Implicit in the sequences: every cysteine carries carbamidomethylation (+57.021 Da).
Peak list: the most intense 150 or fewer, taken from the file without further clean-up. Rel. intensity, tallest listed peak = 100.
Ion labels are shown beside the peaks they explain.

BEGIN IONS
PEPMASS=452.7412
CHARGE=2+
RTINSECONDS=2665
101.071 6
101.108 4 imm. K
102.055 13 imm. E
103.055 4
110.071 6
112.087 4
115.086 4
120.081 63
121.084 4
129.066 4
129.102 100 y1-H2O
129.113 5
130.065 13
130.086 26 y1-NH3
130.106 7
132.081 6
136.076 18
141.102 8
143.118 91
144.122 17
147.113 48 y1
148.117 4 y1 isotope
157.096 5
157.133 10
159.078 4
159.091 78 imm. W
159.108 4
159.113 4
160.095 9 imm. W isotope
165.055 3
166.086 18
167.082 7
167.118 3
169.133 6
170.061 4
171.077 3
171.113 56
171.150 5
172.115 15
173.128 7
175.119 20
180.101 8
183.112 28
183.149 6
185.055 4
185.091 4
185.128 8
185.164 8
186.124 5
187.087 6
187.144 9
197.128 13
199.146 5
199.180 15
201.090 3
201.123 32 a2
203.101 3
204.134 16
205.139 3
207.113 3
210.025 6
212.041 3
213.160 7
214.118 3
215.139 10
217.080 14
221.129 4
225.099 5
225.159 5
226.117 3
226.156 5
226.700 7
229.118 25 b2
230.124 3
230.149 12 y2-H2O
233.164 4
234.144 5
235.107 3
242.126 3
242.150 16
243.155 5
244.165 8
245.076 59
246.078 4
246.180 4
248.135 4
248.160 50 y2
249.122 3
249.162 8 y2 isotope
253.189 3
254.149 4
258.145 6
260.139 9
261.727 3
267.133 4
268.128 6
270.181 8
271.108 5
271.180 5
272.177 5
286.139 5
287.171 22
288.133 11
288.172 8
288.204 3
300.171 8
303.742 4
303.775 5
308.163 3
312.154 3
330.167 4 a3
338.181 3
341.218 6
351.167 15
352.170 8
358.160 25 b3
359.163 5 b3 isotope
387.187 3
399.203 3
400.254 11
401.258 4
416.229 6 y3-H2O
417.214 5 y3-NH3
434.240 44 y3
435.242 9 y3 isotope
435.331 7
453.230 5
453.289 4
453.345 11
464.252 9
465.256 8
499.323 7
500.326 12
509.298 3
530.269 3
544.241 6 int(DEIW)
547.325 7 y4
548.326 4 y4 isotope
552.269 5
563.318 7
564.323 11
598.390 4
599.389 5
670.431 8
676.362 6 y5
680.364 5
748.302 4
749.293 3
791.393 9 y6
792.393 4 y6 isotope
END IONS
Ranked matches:
1) LDEIWTK [very strong, 99%]
Molecular formula: C42H65N9O13 | Monoisotopic mass: 903.4702 Da | Error: -2.6 ppm | Explained intensity: 34% | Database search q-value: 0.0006 | Source protein: Globin (glob1, Q9U1K3) | Location: 85-91 | Organism: Drosophila melanogaster | Order taken from the database: none

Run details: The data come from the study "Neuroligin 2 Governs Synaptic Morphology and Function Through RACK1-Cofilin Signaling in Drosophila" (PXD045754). In terms of species, the sample is from Drosophila melanogaster. Conditions of this sample: extract: affinity pull-down. Digested with trypsin. Measured on Q Exactive (HCD).